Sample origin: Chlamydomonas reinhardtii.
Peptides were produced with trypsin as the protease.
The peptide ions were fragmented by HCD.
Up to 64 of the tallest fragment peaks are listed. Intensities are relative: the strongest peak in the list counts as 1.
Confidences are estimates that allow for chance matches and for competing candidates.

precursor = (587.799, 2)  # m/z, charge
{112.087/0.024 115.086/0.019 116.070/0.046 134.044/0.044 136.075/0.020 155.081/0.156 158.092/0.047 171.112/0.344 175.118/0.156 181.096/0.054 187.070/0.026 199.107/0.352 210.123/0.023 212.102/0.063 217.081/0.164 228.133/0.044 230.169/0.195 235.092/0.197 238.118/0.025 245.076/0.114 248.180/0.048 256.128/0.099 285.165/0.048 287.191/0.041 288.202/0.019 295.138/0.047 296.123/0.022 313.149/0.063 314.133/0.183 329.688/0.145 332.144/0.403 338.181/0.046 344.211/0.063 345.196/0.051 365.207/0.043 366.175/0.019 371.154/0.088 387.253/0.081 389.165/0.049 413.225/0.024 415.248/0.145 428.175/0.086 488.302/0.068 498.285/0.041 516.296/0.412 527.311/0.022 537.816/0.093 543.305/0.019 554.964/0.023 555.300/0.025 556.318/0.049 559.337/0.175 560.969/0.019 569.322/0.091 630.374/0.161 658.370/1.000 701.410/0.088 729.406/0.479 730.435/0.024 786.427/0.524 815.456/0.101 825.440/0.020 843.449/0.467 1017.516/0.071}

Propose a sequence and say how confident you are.
[TMT6plex]-GGATAAAGGPTD (0.99)

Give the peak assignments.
{"134.044": "y1", "155.081": "int. GP", "171.112": "int. PT-CO", "181.096": "int. PT-H2O", "199.107": "int. PT", "212.102": "int. GGP", "217.081": "y2-H2O", "230.169": "cleaved tag", "235.092": "y2", "238.118": "int. GPT-H2O", "256.128": "int. GPT", "287.191": "b1", "313.149": "int. GGPT", "314.133": "y3-H2O", "332.144": "y3", "344.211": "b2", "371.154": "y4-H2O", "387.253": "a3", "389.165": "y4", "415.248": "b3", "428.175": "y5-H2O", "488.302": "a4", "498.285": "b4-H2O", "516.296": "b4", "569.322": "b5-H2O", "630.374": "a6", "658.370": "b6", "701.410": "a7", "729.406": "b7", "786.427": "b8", "815.456": "a9", "825.440": "b9-H2O", "843.449": "b9"}

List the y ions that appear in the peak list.
y1, y2, y3 and y4.

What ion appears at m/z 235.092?
The ion y2 accounts for m/z 235.092: the last 2 residues (TD), charge 1+.